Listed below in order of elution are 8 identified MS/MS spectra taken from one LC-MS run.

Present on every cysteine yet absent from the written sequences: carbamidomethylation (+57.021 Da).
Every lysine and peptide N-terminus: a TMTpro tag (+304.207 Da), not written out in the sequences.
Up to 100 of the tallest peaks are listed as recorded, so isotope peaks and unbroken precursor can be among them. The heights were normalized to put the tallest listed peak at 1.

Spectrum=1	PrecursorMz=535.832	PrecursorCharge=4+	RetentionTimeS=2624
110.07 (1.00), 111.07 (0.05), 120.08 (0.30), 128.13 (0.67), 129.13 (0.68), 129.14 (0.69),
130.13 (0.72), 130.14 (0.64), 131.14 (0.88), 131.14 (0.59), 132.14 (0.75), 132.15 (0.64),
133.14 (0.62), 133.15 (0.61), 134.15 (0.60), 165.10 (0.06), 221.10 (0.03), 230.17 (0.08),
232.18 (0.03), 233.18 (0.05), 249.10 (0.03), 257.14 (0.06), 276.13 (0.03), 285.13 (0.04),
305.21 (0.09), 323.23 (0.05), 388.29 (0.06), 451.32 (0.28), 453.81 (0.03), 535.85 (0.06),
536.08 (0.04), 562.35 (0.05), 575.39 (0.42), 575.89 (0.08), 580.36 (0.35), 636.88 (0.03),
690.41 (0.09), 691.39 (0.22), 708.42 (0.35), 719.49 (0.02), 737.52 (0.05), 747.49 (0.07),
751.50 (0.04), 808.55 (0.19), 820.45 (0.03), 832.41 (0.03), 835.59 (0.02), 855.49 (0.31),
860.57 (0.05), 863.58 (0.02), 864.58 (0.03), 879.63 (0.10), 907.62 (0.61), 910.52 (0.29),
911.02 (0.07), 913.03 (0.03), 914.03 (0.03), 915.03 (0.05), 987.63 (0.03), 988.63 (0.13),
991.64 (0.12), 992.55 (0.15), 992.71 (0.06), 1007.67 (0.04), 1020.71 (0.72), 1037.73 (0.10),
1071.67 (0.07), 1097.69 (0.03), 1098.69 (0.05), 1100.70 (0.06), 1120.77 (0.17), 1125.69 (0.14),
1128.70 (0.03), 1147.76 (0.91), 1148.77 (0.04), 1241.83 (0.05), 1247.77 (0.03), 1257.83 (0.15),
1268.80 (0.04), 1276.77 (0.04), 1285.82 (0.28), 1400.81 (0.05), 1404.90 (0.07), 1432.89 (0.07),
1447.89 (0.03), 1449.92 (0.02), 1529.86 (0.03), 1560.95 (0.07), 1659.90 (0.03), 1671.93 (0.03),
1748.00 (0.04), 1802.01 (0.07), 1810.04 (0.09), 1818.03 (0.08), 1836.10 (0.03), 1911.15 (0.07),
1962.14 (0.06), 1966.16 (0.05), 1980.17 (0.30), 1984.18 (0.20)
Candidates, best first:
1. KAVIQHFQEK, 99%
Matched intensity: 73%
Neutral mass: 2139.299 Da
Marked peaks: 451.32 y1, 580.36 y2, 708.42 y3, 855.49 y4, 992.55 y5, 737.52 b1, 808.55 b2, 907.62 b3, 1020.71 b4, 1285.82 b6, 1432.89 b7, 1560.95 b8, 562.35 y2-H2O, 690.41 y3-H2O, 691.39 y3-NH3, 1268.80 b6-NH3, 879.63 a3, 992.71 a4, 1257.83 a6, 1404.90 a7, 257.14 int(HF-CO), 276.13 int(FQ), 285.13 int(HF), 110.07 imm H, 120.08 imm F, 305.21 tag ion, 128.13 reporter, 129.13 reporter, 129.14 reporter, 130.13 reporter, 130.14 reporter, 131.14 reporter, 131.14 reporter, 132.14 reporter, 132.15 reporter, 133.14 reporter, 133.15 reporter, 134.15 reporter, 111.07 imm H iso1

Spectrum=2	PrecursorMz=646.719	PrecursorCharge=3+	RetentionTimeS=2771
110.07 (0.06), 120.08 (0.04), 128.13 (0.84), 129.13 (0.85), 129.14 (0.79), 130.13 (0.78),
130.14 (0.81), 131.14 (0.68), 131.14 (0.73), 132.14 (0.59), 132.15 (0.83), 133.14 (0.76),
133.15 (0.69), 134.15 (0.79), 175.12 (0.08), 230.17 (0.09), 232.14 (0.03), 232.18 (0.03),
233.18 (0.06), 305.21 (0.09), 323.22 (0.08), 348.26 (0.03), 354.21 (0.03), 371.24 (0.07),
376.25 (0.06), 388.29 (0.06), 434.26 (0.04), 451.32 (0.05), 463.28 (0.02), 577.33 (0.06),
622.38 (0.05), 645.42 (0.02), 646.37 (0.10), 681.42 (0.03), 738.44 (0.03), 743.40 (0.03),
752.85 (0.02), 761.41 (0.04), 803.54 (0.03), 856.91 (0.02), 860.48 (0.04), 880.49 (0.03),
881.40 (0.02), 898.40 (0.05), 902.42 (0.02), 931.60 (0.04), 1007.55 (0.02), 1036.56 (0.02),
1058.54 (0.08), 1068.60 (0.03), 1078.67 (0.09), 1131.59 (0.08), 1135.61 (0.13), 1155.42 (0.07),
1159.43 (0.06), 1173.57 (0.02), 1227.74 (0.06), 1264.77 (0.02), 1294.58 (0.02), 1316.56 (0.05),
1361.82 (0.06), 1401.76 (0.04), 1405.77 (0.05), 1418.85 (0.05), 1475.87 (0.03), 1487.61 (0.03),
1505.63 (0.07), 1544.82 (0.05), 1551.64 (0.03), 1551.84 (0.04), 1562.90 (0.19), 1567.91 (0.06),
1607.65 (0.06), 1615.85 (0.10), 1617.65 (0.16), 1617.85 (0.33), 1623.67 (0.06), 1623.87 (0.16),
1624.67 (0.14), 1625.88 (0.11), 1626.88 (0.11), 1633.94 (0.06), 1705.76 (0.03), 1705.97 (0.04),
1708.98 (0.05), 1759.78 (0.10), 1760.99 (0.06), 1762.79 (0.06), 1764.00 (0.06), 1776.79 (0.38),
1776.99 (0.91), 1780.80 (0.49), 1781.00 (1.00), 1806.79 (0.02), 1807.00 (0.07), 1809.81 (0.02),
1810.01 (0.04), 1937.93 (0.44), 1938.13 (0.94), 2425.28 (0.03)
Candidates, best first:
1. ASGGPSVFQKPVR, 99%
Matched intensity: 63%
Neutral mass: 1937.135 Da
Marked peaks: 175.12 y1, 371.24 y3, 803.54 y4, 931.60 y5, 1078.67 y6, 1264.77 y8, 1361.82 y9, 681.42 y9++, 1418.85 y10, 1475.87 y11, 738.44 y11++, 1562.90 y12, 376.25 b1, 463.28 b2, 577.33 b4, 761.41 b6, 860.48 b7, 1007.55 b8, 1135.61 b9, 1567.91 b10, 354.21 y3-NH3, 743.40 b6-H2O, 348.26 a1, 1938.13 parent, 120.08 imm F, 305.21 tag ion, 128.13 reporter, 129.13 reporter, 129.14 reporter, 130.13 reporter, 130.14 reporter, 131.14 reporter, 131.14 reporter, 132.14 reporter, 132.15 reporter, 133.14 reporter, 133.15 reporter, 134.15 reporter

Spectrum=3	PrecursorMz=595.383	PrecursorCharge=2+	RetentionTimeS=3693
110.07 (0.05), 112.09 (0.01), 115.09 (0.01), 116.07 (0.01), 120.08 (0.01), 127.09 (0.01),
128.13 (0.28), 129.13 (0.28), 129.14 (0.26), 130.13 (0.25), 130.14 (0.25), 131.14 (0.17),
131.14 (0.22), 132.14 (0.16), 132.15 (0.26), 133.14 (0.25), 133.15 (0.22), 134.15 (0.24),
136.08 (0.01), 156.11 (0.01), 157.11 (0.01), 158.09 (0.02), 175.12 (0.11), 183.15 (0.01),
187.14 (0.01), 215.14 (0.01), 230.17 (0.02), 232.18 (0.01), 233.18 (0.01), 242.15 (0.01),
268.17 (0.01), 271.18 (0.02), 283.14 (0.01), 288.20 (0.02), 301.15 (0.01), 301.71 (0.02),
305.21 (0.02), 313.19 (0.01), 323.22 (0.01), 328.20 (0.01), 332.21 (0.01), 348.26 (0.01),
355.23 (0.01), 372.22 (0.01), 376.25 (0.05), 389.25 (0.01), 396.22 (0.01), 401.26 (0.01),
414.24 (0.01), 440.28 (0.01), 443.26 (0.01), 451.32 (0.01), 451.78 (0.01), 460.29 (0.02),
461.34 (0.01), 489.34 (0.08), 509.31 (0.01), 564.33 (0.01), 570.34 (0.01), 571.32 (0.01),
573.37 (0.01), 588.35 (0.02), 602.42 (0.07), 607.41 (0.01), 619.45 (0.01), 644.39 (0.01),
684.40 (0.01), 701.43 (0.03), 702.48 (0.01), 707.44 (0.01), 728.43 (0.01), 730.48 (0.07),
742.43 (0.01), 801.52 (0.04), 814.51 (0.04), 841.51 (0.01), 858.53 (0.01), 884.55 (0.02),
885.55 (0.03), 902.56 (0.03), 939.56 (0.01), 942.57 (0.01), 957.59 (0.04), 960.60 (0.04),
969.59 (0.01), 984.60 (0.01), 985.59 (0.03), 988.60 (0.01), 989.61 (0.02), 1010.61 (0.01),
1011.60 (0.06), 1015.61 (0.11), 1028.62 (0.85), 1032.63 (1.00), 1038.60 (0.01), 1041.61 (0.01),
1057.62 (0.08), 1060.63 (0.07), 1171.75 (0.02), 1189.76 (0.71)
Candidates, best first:
1. AILQATLR, 99%
Matched intensity: 61%
Neutral mass: 1188.751 Da
Marked peaks: 175.12 y1, 288.20 y2, 389.25 y3, 460.29 y4, 588.35 y5, 701.43 y6, 814.51 y7, 376.25 b1, 489.34 b2, 602.42 b3, 730.48 b4, 801.52 b5, 902.56 b6, 157.11 y1-H2O, 158.09 y1-NH3, 271.18 y2-NH3, 372.22 y3-NH3, 443.26 y4-NH3, 570.34 y5-H2O, 571.32 y5-NH3, 684.40 y6-NH3, 884.55 b6-H2O, 348.26 a1, 461.34 a2, 702.48 a4, 1189.76 parent, 112.09 imm R-NH3, 305.21 tag ion, 128.13 reporter, 129.13 reporter, 129.14 reporter, 130.13 reporter, 130.14 reporter, 131.14 reporter, 131.14 reporter, 132.14 reporter, 132.15 reporter, 133.14 reporter, 133.15 reporter, 134.15 reporter

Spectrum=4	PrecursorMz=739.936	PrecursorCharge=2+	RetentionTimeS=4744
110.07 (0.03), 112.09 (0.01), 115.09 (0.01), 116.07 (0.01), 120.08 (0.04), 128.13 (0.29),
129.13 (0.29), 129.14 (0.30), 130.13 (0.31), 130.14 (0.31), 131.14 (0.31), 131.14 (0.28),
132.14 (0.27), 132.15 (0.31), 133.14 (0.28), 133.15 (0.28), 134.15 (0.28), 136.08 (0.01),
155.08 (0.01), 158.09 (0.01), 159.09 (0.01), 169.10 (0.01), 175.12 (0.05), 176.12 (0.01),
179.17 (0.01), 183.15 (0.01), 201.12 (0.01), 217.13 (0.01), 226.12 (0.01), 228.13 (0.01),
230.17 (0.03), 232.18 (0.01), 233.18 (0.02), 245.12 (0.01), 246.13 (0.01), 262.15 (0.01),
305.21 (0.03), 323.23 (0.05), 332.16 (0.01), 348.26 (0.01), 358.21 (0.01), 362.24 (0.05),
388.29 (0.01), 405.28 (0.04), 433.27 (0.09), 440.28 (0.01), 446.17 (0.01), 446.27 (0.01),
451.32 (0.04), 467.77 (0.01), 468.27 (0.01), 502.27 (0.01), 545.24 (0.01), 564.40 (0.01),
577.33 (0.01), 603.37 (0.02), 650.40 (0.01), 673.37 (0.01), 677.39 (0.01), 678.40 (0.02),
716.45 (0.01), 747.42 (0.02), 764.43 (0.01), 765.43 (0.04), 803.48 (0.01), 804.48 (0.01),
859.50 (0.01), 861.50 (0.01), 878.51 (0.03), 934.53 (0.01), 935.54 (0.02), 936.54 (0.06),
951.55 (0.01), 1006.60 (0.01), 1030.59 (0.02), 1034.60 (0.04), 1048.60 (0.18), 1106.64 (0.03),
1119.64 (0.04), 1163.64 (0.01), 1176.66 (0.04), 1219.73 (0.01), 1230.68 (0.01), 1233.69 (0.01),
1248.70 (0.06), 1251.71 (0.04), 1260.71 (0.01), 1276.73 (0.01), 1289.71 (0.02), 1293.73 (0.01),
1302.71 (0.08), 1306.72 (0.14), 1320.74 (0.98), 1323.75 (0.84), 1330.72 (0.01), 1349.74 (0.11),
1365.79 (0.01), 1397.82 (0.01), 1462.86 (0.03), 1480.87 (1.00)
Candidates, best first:
1. GAPFSLGVALSR, 90%
Matched intensity: 47%
Neutral mass: 1477.857 Da
Marked peaks: 175.12 y1, 262.15 y2, 446.27 y4, 362.24 b1, 433.27 b2, 677.39 b4, 764.43 b5, 934.53 b7, 158.09 y1-NH3, 245.12 y2-NH3, 358.21 y3-NH3, 859.50 b6-H2O, 405.28 a2, 112.09 imm R-NH3, 120.08 imm F, 305.21 tag ion, 128.13 reporter, 129.13 reporter, 129.14 reporter, 130.13 reporter, 130.14 reporter, 131.14 reporter, 131.14 reporter, 132.14 reporter, 132.15 reporter, 133.14 reporter, 133.15 reporter, 134.15 reporter, 176.12 y1 iso1

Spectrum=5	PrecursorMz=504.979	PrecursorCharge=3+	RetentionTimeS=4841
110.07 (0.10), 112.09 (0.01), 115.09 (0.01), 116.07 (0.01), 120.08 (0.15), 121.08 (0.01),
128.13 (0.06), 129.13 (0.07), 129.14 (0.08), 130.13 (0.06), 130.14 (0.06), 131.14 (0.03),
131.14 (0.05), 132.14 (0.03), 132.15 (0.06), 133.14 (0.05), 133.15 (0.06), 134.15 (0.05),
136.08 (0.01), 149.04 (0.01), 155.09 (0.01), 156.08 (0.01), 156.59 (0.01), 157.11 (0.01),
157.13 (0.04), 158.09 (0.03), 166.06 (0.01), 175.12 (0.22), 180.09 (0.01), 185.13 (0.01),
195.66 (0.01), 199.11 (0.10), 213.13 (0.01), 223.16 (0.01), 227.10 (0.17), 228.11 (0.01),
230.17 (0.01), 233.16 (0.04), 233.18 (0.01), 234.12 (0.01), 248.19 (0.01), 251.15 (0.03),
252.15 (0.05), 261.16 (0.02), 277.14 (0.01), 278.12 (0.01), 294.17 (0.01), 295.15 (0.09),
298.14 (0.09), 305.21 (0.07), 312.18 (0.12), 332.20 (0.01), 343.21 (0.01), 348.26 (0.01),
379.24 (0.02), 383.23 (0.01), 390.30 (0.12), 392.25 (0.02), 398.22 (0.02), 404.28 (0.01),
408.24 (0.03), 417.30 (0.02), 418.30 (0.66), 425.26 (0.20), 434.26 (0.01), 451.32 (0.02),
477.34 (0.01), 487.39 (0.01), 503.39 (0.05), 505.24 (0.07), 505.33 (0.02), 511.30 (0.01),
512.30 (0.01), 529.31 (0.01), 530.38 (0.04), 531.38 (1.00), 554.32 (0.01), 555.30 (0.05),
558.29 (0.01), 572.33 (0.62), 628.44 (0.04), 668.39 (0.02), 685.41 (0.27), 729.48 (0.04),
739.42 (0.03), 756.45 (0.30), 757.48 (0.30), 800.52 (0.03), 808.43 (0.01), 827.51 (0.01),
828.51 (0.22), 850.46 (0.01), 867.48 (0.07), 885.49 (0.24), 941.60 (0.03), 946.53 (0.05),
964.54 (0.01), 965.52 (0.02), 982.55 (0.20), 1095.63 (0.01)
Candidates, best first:
1. LLPEAIFLHR, 99%
Matched intensity: 92%
Neutral mass: 1511.915 Da
Marked peaks: 175.12 y1, 312.18 y2, 156.59 y2++, 425.26 y3, 213.13 y3++, 572.33 y4, 685.41 y5, 343.21 y5++, 756.45 y6, 885.49 y7, 982.55 y8, 1095.63 y9, 418.30 b1, 531.38 b2, 628.44 b3, 757.48 b4, 828.51 b5, 941.60 b6, 157.11 y1-H2O, 158.09 y1-NH3, 294.17 y2-H2O, 295.15 y2-NH3, 408.24 y3-NH3, 554.32 y4-H2O, 555.30 y4-NH3, 668.39 y5-NH3, 739.42 y6-NH3, 867.48 y7-H2O, 964.54 y8-H2O, 965.52 y8-NH3, 390.30 a1, 729.48 a4, 800.52 a5, 157.13 int(AI-CO), 185.13 int(AI), 199.11 int(PE-CO), 223.16 int(LH-CO), 227.10 int(PE), 233.16 int(IF-CO), 251.15 int(LH), 261.16 int(IF), 298.14 int(PEA), 332.20 int(AIF), 398.22 int(FLH), 511.30 int(IFLH), 558.29 int(PEAIF), 110.07 imm H, 112.09 imm R-NH3, 120.08 imm F, 305.21 tag ion, 128.13 reporter, 129.13 reporter, 129.14 reporter, 130.13 reporter, 130.14 reporter, 131.14 reporter, 131.14 reporter, 132.14 reporter, 132.15 reporter, 133.14 reporter, 133.15 reporter, 134.15 reporter, 121.08 imm F iso1, 228.11 int(PE) iso1

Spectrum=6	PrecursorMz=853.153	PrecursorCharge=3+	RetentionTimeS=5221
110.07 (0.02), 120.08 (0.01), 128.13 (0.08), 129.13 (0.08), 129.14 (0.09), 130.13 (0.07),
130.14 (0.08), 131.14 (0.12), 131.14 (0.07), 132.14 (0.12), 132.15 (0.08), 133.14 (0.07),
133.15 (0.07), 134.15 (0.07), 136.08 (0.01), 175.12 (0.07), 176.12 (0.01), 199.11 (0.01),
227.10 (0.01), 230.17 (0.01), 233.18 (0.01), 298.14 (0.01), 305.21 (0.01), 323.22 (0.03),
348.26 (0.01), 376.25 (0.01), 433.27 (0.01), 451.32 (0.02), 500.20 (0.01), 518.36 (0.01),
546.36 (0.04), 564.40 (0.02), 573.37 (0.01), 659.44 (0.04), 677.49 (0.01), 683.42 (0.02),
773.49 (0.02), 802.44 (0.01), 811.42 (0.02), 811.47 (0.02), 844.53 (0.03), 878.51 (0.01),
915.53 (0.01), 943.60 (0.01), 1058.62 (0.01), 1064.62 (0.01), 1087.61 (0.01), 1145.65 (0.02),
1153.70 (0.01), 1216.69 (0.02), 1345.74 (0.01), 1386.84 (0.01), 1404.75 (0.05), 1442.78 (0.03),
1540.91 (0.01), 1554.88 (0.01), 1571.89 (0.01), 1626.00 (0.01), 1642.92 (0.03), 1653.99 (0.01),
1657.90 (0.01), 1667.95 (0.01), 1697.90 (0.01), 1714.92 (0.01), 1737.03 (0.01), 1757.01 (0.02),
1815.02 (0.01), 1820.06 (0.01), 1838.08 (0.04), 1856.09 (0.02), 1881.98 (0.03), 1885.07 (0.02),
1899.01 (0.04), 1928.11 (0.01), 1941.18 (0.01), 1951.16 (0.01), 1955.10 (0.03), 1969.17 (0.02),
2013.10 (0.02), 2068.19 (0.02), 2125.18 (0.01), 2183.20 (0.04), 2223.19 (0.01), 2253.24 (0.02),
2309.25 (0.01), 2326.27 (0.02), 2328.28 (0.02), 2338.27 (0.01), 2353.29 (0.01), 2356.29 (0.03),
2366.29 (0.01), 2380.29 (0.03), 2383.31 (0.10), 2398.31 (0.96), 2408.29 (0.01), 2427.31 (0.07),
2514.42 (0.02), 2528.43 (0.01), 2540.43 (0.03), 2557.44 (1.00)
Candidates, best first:
1. AGLLPSGPRPGYTAIQALLSDR, 90%
Matched intensity: 55%
Neutral mass: 2556.437 Da
Marked peaks: 175.12 y1, 802.44 y7, 915.53 y8, 1087.61 y10, 1404.75 y13, 1657.90 y15, 1714.92 y16, 1899.01 y18, 2125.18 y20, 376.25 b1, 433.27 b2, 546.36 b3, 659.44 b4, 1153.70 b9, 1571.89 b13, 1642.92 b14, 878.51 b15++, 1955.10 b17, 2068.19 b18, 1697.90 y16-NH3, 1881.98 y18-NH3, 2366.29 b21-NH3, 348.26 a1, 518.36 a3, 2557.44 parent, 136.08 imm Y, 305.21 tag ion, 128.13 reporter, 129.13 reporter, 129.14 reporter, 130.13 reporter, 130.14 reporter, 131.14 reporter, 131.14 reporter, 132.14 reporter, 132.15 reporter, 133.14 reporter, 133.15 reporter, 134.15 reporter, 176.12 y1 iso1

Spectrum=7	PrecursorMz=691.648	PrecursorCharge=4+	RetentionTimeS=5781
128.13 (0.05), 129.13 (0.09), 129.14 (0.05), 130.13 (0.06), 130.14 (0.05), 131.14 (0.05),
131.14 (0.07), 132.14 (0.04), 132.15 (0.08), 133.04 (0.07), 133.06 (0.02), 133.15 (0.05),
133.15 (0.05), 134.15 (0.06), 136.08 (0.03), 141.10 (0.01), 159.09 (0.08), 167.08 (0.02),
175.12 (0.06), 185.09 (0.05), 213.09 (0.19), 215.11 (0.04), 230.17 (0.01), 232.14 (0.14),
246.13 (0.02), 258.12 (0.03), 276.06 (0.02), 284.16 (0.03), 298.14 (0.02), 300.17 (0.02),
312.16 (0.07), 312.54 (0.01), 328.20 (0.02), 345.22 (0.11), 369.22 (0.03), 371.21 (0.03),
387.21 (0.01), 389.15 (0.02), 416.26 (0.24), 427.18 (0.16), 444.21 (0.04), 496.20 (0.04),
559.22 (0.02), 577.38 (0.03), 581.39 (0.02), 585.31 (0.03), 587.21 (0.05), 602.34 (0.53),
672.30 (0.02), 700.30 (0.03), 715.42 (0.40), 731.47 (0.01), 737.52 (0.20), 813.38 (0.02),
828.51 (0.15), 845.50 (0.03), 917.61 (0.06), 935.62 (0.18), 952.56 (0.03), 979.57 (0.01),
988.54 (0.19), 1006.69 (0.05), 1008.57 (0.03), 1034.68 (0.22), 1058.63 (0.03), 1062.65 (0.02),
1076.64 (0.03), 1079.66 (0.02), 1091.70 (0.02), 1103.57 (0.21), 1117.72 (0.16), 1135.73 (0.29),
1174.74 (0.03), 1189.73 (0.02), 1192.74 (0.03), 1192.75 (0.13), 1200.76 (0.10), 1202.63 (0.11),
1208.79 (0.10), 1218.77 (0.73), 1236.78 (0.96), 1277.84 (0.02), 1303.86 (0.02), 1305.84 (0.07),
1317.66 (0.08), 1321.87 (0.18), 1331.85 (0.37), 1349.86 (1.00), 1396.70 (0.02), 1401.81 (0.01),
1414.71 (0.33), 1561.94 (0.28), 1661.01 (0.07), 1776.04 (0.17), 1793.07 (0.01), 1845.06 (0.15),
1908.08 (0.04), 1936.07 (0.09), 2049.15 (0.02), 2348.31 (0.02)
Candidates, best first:
1. KPTVTTIPDVDCLLWAIGR, 99%
Matched intensity: 88%
Neutral mass: 2762.563 Da
Marked peaks: 175.12 y1, 232.14 y2, 345.22 y3, 416.26 y4, 602.34 y5, 715.42 y6, 828.51 y7, 988.54 y8, 1103.57 y9, 1202.63 y10, 1317.66 y11, 1414.71 y12, 737.52 b1, 935.62 b3, 1034.68 b4, 1135.73 b5, 1236.78 b6, 1349.86 b7, 1561.94 b9, 1661.01 b10, 1776.04 b11, 1936.07 b12, 2049.15 b13, 2348.31 b15, 215.11 y2-NH3, 328.20 y3-NH3, 585.31 y5-NH3, 1396.70 y12-H2O, 917.61 b3-H2O, 1117.72 b5-H2O, 1218.77 b6-H2O, 1331.85 b7-H2O, 1006.69 a4, 1208.79 a6, 1321.87 a7, 1908.08 a12, 185.09 int(PD-CO), 213.09 int(PD), 258.12 int(WA), 276.06 int(DC), 300.17 int(LW), 312.16 int(PDV), 371.21 int(LWA), 387.21 int(CLL), 389.15 int(DCL), 427.18 int(PDVD), 587.21 int(PDVDC), 700.30 int(PDVDCL), 133.04 imm C(cam), 159.09 imm W, 128.13 reporter, 129.13 reporter, 129.14 reporter, 130.13 reporter, 130.14 reporter, 131.14 reporter, 131.14 reporter, 132.14 reporter, 132.15 reporter, 133.15 reporter, 133.15 reporter, 134.15 reporter

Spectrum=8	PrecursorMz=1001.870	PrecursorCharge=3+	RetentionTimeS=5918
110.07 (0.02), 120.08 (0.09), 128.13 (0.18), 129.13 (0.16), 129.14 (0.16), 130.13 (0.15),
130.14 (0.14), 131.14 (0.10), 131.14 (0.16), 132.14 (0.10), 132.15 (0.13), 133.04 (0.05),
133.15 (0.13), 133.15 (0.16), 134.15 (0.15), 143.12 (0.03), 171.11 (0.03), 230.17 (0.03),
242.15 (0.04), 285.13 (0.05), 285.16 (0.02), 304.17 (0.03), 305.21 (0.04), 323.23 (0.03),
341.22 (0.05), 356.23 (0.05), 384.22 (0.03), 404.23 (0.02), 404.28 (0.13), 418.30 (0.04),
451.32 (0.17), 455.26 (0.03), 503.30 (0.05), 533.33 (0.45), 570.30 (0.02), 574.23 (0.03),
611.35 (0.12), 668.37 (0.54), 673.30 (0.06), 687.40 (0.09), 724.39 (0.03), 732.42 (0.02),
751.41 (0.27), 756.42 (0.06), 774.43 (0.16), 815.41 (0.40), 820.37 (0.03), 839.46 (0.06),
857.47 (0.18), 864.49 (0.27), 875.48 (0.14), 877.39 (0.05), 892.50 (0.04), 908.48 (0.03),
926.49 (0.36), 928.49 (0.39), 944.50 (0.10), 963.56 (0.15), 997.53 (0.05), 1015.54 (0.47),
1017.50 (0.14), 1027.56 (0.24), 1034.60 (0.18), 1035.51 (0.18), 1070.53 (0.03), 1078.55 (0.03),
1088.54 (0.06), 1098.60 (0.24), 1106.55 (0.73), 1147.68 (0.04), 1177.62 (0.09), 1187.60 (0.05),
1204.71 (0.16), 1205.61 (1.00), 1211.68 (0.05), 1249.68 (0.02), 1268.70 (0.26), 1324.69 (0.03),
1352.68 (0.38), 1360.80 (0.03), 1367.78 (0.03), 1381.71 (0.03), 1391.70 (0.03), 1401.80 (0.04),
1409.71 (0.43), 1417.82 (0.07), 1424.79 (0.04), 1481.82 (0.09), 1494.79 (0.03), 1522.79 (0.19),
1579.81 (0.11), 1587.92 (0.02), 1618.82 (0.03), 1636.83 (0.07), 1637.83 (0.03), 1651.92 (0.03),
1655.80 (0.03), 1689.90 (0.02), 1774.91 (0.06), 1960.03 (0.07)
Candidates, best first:
1. VEPGSTCAVFGLGGVGLAVIM(+15.99)GCK, 99%
Matched intensity: 85%
Neutral mass: 3002.588 Da
Marked peaks: 451.32 y1, 611.35 y2, 668.37 y3, 815.41 y4, 928.49 y5, 1027.56 y6, 1098.60 y7, 1211.68 y8, 1268.70 y9, 1367.78 y10, 1424.79 y11, 1481.82 y12, 1651.92 y14, 404.28 b1, 533.33 b2, 687.40 b4, 774.43 b5, 875.48 b6, 1035.51 b7, 1106.55 b8, 1205.61 b9, 1352.68 b10, 1409.71 b11, 1522.79 b12, 1579.81 b13, 1636.83 b14, 751.41 y4-CH4SO, 864.49 y5-CH4SO, 963.56 y6-CH4SO, 1034.60 y7-CH4SO, 1147.68 y8-CH4SO, 1204.71 y9-CH4SO, 1360.80 y11-CH4SO, 1417.82 y12-CH4SO, 1587.92 y14-CH4SO, 756.42 b5-H2O, 857.47 b6-H2O, 1017.50 b7-H2O, 1088.54 b8-H2O, 1391.70 b11-H2O, 1618.82 b14-H2O, 1774.91 b16-H2O, 1078.55 a8, 1177.62 a9, 1324.69 a10, 1381.71 a11, 1494.79 a12, 143.12 int(AV-CO), 171.11 int(AV), 242.15 int(GLA), 285.16 int(GLGG), 304.17 int(VFG), 341.22 int(VGLA), 574.23 int(PGSTCA), 120.08 imm F, 133.04 imm C(cam), 305.21 tag ion, 128.13 reporter, 129.13 reporter, 129.14 reporter, 130.13 reporter, 130.14 reporter, 131.14 reporter, 131.14 reporter, 132.14 reporter, 132.15 reporter, 133.15 reporter, 133.15 reporter, 134.15 reporter, 1637.83 b14 iso1

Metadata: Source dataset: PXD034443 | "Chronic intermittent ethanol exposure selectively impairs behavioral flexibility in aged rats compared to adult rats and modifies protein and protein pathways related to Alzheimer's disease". Species: Rattus norvegicus. Recorded for this sample: material: hippocampus; time: aged (70 weeks old at start); tmt mix: ethanol gavage and water gavage rats; fraction: 5. Proteins were subjected to digestion with trypsin. MS used: Q Exactive HF.